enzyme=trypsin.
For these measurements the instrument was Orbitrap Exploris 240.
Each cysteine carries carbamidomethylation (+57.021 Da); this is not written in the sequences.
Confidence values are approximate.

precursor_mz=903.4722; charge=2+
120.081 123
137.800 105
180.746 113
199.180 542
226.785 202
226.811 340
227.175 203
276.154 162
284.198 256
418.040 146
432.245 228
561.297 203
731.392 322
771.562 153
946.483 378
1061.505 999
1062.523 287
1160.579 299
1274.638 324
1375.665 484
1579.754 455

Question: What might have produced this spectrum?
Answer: LIGFTNVDSQGIEGVEK
Confidence: near certain
Alternative assignments: none

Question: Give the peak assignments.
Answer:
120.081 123 Imm-F
137.800 105 unassigned
180.746 113 unassigned
199.180 542 a2
226.785 202 unassigned
226.811 340 unassigned
227.175 203 b2
276.154 162 y2
284.198 256 b3
418.040 146 unassigned
432.245 228 y4
561.297 203 unassigned
731.392 322 y7
771.562 153 unassigned
946.483 378 y9
1061.505 999 y10
1062.523 287 unassigned
1160.579 299 y11
1274.638 324 y12
1375.665 484 y13
1579.754 455 y15

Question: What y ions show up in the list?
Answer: y2, y4, y7, y9, y10, y11, y12, y13 and y15.

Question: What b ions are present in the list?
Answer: b2 and b3.

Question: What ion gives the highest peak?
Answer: The peak at m/z 1061.505 is the ion y10, which here means the last 10 residues (DSQGIEGVEK), charge 1+.

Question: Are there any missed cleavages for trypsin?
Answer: Count: 0.